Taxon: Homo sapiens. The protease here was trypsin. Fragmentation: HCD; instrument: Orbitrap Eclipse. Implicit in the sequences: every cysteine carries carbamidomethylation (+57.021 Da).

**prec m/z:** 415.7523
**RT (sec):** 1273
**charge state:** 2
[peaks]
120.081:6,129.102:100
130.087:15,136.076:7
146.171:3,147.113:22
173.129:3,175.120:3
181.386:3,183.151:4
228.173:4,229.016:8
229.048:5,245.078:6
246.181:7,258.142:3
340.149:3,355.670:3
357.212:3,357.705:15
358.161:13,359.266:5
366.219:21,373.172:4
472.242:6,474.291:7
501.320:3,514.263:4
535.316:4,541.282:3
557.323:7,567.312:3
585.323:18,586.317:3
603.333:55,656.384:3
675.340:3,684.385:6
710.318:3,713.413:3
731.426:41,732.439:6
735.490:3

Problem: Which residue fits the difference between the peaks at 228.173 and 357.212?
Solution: They sit 129.039 apart, and that matches glutamate (E) (residue mass 129.043).

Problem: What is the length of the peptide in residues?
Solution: 7 residues in total.

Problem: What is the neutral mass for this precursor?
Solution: It comes to 829.490 Da, via (m/z − 1.00728) × 2.

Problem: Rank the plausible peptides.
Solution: VKEDLVK
Confidence in the match: firm
Other possibilities: none

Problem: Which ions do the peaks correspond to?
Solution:
129.10: y(1)-H2O+
130.09: y(1)-NH3+
147.11: y(1)+
228.17: b(2)+
245.08: int ED
246.18: y(2)+
258.14: int KE
340.15: int EDL-H2O
357.21: b(3)+
357.71: y(6)-NH3++
358.16: int EDL
359.27: y(3)+
366.22: y(6)++
373.17: int KED
472.24: b(4)+
474.29: y(4)+
567.31: b(5)-H2O+
585.32: b(5)+
586.32: y(5)-NH3+
603.33: y(5)+
684.39: b(6)+
713.41: y(6)-H2O+
731.43: y(6)+